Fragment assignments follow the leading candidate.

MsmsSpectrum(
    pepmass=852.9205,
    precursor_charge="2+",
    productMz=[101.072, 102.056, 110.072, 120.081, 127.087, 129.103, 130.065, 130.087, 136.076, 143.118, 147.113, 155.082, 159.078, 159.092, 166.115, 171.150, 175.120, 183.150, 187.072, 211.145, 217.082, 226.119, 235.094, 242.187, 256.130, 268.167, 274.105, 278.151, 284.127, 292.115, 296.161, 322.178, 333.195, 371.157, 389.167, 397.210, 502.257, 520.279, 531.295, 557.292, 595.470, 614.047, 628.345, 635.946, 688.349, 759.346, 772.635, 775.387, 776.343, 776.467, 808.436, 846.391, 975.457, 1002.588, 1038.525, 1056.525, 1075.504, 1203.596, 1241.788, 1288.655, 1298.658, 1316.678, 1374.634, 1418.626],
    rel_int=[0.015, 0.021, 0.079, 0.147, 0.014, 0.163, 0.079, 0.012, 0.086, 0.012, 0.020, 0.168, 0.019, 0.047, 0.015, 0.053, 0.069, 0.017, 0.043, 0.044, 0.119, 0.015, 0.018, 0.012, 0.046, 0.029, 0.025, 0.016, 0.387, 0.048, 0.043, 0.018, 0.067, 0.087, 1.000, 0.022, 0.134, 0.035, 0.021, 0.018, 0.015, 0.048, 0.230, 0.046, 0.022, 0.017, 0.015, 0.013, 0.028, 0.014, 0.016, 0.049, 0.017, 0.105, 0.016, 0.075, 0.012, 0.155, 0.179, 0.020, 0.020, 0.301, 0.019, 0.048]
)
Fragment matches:
102.056 E immonium
120.081 F immonium
127.087 internal PG-CO
155.082 internal PG
159.078 internal GE-CO
183.150 internal PL-CO
187.072 internal GE
211.145 internal PL
217.082 y2-H2O
235.094 y2
242.187 b2
268.167 internal LPG
274.105 y3-H2O
284.127 internal PGE
292.115 y3
371.157 y4-H2O
389.167 y4
397.210 internal LPGE
502.257 y5
557.292 b5
759.346 b7
846.391 b8
1038.525 b10-H2O
1056.525 b10
1203.596 b11
1298.658 b12-H2O
1316.678 b12
Match: LKGEESDSPLFLPGES
Confidence in the match: high, 99%
Mods: none
Chemical formula: C75H117N17O28
Calculated mass: 1703.8254 Da
Error: +0.6 ppm
Cleavages seen: 9 of 15
From protein: Regulator of nonsense transcripts 1, putative (Tb05.3C6.50, Q582F1)
Location: 827-842
Organism: Trypanosoma brucei

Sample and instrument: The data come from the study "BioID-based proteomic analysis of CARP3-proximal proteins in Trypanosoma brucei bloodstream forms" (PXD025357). Sample: Trypanosoma brucei. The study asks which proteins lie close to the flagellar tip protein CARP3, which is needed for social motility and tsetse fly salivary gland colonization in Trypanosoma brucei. Experimental condition: material: cells; time: bloodstream form. The protein sample was treated with trypsin for digestion. Tandem mass spectra were obtained on Q Exactive. Fragment m/z values are singly charged equivalents where a charge could be assigned, and as recorded otherwise.